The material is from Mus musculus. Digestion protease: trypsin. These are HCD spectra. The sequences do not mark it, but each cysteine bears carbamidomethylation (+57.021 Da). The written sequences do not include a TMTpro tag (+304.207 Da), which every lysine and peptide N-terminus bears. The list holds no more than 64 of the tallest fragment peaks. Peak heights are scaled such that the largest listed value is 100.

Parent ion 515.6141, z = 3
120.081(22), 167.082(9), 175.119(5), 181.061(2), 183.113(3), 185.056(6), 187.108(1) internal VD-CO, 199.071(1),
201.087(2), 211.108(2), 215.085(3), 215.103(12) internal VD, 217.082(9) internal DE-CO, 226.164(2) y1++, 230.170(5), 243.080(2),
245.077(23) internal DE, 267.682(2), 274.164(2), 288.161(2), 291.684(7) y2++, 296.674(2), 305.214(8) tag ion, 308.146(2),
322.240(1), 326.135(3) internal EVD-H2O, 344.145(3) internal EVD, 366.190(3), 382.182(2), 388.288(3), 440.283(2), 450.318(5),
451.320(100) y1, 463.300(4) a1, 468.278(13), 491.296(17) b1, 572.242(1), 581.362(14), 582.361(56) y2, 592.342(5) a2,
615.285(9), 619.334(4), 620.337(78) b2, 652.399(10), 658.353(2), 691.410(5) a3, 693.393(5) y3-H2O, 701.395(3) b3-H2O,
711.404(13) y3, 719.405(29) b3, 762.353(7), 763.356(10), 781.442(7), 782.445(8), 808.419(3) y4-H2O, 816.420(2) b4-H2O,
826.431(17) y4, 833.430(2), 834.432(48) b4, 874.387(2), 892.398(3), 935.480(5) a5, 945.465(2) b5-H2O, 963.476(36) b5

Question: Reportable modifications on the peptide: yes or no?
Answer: None to report.

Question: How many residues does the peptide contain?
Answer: 7 residues long.

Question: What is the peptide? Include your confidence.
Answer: WEVDEMK (prob. 0.99)

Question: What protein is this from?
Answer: Calnexin (Canx, P35564), residues 105 to 111.

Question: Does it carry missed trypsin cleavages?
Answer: Missed cleavages: none.

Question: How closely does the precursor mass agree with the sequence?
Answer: The calculated m/z equals 515.6140; accordingly, the error equals +0.2 ppm.